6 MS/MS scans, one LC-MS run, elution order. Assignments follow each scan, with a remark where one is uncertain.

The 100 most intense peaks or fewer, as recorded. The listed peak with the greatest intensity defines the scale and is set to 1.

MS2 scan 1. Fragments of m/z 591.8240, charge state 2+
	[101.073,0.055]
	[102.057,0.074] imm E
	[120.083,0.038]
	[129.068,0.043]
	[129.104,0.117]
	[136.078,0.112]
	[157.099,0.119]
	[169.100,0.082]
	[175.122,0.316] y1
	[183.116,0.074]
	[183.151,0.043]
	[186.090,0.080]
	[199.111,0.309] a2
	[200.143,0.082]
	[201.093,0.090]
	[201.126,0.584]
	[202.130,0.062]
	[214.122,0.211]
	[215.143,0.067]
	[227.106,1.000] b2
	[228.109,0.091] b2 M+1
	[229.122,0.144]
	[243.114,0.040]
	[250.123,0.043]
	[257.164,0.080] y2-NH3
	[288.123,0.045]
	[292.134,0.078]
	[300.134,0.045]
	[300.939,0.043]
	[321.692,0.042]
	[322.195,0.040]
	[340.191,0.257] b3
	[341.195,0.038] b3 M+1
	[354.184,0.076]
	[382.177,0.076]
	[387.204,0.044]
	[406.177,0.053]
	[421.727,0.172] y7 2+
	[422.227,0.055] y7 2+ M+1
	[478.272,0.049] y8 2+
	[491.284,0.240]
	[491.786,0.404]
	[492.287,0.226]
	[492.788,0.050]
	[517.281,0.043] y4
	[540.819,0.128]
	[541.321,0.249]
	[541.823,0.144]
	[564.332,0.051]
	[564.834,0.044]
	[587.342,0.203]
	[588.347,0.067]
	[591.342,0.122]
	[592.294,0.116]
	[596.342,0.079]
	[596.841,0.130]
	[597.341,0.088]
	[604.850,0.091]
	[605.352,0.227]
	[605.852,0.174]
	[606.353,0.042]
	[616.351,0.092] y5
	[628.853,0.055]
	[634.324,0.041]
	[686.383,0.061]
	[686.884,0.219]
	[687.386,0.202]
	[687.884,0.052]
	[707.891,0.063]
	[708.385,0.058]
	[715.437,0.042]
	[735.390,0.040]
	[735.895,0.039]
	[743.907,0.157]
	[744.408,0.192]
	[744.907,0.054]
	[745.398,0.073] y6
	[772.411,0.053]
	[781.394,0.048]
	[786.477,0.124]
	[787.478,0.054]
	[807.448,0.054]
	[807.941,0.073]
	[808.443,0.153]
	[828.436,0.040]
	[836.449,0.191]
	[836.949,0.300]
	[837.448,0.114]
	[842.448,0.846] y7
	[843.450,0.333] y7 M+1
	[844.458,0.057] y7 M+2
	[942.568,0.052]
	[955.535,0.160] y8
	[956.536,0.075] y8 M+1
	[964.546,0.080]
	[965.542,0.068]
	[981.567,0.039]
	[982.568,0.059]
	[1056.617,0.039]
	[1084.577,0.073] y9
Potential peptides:
  PELPEVENVR isolated at M+1 - very strong, 99%
Mods: none | Formula: C51H84N14O18 | Monoisotopic mass: 1180.6088 Da | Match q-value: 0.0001 | Organism: Brochothrix thermosphacta

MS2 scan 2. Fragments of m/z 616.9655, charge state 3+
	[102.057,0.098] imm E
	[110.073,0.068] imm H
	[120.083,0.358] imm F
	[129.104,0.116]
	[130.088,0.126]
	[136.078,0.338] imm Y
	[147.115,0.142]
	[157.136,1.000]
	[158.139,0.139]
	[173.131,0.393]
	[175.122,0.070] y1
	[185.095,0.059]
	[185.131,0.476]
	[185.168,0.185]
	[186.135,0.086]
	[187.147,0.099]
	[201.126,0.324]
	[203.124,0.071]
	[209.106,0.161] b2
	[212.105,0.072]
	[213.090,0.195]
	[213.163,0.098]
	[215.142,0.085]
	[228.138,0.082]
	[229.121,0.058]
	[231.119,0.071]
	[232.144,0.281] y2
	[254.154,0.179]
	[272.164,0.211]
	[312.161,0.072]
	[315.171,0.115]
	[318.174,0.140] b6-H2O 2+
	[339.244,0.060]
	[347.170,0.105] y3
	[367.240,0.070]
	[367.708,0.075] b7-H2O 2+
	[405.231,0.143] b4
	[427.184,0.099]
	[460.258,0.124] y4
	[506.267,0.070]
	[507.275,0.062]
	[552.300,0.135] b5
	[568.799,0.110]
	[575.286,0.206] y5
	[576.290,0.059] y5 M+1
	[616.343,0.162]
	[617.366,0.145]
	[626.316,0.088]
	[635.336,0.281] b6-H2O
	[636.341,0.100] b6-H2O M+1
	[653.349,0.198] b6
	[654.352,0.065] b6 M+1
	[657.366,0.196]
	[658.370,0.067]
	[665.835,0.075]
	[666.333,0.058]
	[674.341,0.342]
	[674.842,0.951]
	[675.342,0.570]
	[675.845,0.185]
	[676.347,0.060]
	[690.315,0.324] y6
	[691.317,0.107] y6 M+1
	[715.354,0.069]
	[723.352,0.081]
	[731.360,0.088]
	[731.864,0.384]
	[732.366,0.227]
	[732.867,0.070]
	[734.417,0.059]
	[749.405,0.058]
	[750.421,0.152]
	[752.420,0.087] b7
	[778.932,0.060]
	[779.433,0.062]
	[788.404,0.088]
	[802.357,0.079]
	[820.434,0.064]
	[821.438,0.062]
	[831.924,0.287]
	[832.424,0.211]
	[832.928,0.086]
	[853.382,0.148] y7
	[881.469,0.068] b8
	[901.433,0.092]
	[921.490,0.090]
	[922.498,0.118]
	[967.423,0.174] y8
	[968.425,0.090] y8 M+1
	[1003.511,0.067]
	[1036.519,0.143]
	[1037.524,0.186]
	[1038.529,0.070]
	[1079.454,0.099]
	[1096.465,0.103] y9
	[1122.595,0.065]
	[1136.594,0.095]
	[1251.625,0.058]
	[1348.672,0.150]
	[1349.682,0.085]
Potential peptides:
  HAPVFTVENYDDIDGR isolated at M+1 - very strong, 99%
Mods: none | Formula: C81H118N22O28 | Monoisotopic mass: 1846.8486 Da | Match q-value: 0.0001

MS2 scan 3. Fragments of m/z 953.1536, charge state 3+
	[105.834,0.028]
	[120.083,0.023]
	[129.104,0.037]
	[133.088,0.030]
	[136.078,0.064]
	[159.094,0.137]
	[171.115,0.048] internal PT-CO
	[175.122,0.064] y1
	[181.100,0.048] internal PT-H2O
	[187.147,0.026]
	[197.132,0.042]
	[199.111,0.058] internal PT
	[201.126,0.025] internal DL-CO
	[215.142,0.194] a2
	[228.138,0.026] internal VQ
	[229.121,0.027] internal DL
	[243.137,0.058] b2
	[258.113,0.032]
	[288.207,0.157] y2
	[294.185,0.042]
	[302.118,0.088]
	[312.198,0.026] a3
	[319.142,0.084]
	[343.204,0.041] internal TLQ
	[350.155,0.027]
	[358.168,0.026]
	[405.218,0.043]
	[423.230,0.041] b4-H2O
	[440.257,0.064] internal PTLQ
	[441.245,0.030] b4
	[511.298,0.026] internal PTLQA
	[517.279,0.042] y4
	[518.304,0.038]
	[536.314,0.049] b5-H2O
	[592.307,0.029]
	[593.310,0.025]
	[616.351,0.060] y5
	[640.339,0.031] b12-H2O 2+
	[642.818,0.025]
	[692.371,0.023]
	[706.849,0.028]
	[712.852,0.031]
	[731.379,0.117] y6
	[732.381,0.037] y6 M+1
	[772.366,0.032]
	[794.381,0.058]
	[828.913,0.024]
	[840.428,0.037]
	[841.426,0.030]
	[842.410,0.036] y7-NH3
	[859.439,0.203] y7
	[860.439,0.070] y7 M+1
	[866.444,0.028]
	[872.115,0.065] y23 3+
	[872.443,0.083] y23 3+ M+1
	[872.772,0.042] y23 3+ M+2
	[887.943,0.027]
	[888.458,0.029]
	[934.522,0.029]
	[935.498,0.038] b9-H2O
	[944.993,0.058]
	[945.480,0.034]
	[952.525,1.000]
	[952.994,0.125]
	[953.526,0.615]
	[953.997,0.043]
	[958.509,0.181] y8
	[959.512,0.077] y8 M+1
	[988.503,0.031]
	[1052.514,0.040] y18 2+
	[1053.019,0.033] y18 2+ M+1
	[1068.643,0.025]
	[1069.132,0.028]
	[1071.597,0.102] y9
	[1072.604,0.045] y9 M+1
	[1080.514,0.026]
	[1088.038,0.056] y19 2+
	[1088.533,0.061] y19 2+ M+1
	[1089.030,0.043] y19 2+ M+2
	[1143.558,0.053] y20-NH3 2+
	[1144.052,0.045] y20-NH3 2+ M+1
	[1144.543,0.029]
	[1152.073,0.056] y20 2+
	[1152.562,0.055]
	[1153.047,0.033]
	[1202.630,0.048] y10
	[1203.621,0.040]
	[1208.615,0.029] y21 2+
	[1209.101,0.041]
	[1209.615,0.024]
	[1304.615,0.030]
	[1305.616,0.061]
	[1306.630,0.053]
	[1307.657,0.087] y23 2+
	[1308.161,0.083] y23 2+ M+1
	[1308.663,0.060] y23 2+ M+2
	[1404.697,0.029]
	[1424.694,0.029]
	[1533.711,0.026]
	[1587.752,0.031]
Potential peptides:
  ELPTLQAEAEKSNDQMLVQDVNDLR isolated at M+1 - very strong, 99%
Mods: none | Formula: C119H198N34O45S | Monoisotopic mass: 2855.3971 Da | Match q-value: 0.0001 | Organism: Brochothrix thermosphacta

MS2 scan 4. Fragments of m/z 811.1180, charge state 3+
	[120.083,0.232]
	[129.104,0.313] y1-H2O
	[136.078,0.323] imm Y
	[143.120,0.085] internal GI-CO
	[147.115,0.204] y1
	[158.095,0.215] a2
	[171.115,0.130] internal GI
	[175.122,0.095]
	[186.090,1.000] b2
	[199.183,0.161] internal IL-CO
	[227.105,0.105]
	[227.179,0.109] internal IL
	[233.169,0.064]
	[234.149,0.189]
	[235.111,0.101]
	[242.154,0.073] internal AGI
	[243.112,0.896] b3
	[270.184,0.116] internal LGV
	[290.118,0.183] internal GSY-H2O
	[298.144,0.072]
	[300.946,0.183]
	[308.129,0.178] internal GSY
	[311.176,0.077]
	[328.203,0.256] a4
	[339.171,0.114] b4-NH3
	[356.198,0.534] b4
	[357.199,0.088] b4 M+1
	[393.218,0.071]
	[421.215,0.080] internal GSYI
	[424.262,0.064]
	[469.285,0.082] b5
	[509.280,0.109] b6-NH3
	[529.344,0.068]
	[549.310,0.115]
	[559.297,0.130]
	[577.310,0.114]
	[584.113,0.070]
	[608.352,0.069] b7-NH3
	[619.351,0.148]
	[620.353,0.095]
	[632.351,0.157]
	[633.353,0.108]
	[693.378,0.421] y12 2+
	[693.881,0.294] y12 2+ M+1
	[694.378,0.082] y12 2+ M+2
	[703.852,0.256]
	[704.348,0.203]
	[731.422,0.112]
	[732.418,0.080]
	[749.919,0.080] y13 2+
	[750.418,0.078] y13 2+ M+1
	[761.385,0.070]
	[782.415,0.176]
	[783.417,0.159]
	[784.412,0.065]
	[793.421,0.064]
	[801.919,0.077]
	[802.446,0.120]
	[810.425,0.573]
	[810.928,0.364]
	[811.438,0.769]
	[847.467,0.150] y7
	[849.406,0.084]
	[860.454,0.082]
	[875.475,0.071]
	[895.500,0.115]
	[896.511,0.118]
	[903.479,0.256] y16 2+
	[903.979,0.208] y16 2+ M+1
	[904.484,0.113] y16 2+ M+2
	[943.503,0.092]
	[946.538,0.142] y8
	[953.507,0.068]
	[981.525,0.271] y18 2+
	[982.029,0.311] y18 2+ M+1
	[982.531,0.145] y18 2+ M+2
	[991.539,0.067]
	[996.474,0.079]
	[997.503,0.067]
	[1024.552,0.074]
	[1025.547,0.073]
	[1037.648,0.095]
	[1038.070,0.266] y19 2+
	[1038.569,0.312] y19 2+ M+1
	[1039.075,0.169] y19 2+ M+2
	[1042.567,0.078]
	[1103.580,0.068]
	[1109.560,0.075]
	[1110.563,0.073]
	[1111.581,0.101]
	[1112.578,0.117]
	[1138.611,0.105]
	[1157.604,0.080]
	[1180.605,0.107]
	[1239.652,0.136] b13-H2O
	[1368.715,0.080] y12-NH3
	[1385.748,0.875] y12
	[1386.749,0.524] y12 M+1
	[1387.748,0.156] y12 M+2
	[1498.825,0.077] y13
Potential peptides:
  NAGILGVGSYIPDNIVTNKDLEK isolated at M+1 - very strong, 99%
Mods: none | Formula: C107H176N28O36 | Monoisotopic mass: 2429.2802 Da | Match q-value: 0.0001 | Organism: Brochothrix thermosphacta

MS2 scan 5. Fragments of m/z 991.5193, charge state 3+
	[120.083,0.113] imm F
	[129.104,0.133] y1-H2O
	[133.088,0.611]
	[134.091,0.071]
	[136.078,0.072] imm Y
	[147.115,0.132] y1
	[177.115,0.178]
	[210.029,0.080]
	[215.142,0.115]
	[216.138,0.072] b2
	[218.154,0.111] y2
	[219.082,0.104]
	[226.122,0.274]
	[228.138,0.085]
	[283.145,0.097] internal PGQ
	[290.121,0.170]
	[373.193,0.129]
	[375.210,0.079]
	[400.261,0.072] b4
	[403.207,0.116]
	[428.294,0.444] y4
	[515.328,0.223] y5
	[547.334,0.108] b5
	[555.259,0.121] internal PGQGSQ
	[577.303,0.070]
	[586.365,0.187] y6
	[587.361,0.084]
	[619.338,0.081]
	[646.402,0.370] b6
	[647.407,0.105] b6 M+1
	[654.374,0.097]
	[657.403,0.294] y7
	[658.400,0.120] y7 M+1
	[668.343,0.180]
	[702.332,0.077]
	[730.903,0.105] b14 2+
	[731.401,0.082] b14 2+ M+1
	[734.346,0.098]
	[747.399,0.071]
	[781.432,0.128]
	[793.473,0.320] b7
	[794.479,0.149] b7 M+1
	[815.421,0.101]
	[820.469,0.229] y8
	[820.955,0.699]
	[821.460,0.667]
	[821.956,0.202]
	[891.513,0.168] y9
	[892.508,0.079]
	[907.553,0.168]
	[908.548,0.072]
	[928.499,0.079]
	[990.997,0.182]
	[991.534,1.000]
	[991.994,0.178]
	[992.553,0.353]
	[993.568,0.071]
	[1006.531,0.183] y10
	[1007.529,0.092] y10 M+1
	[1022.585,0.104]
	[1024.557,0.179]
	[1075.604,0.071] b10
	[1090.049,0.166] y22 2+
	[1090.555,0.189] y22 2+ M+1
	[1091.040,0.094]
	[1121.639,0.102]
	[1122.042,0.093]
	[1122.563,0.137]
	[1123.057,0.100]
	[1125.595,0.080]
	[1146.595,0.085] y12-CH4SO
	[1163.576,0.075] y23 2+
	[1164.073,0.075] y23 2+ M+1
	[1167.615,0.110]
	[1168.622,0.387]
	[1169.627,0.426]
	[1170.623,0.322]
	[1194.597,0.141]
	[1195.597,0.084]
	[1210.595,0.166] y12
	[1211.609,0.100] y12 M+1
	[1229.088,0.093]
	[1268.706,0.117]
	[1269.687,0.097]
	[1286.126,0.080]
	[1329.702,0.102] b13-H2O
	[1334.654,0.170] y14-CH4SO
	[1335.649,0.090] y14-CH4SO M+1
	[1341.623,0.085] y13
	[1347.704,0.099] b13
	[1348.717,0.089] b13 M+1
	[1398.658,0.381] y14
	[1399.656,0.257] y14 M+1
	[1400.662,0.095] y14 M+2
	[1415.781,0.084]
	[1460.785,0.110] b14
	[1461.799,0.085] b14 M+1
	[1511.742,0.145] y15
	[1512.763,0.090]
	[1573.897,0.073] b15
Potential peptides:
  SKLAFVFPGQGSQIIGMGM[Oxidation]DAYAASPIAK isolated at M+1 - moderate, 75%
  SKLAFVFPGQGSQIIGM[Oxidation]GMDAYAASPIAK isolated at M+1 - very weak, 25%
The fragments leave the site open.
Organism: Brochothrix thermosphacta

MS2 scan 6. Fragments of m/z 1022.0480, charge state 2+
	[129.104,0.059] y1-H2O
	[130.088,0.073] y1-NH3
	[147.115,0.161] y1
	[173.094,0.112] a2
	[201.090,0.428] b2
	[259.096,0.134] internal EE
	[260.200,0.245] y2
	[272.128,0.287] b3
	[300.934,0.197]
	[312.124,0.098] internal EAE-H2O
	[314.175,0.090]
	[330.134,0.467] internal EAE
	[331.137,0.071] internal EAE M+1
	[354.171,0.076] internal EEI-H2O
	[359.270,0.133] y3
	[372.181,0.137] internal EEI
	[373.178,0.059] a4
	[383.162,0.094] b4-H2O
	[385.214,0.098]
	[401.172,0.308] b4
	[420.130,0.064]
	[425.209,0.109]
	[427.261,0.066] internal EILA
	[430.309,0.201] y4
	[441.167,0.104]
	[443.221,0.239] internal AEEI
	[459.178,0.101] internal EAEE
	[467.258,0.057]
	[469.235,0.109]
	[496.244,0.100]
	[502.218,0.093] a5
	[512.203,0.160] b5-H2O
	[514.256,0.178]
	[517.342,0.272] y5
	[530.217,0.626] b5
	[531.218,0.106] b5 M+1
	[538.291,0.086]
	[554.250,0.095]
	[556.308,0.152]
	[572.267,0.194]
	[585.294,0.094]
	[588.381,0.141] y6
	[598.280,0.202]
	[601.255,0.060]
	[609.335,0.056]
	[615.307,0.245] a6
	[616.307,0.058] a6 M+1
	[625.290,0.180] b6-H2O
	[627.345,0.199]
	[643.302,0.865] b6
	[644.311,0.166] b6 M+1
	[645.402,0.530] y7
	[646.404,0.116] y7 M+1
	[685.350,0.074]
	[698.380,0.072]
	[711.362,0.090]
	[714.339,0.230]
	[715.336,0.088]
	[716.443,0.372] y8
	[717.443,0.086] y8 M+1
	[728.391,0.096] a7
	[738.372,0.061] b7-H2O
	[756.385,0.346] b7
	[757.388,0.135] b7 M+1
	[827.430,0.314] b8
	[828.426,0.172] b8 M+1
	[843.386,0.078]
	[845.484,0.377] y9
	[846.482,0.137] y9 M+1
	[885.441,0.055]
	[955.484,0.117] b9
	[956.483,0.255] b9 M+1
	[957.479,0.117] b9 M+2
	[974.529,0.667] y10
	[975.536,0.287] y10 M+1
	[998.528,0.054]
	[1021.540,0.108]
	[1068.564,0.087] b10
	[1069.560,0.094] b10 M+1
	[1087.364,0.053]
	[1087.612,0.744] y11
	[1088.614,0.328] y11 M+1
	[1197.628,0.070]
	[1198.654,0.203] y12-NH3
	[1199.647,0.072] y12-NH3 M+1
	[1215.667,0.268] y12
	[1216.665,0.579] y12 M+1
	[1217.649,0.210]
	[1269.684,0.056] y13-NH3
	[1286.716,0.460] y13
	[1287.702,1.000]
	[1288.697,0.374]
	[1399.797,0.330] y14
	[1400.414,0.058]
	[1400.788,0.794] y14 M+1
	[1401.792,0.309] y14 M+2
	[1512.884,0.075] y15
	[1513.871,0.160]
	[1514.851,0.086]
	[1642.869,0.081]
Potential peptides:
  AEAEEILAQLEEAGASAVIK isolated at M+1 - strong, 85%
Mods: none | Formula: C88H148N22O33 | Monoisotopic mass: 2041.0579 Da | Organism: Brochothrix thermosphacta

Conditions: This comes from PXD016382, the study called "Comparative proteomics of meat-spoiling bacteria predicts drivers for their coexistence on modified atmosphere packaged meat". Conditions of this sample: material: bacterial cells; medium: meat simulation medium; time: exponential growth phase. Protease for the digest: trypsin. For these measurements the instrument was Q Exactive HF-X and fragmentation was done by HCD.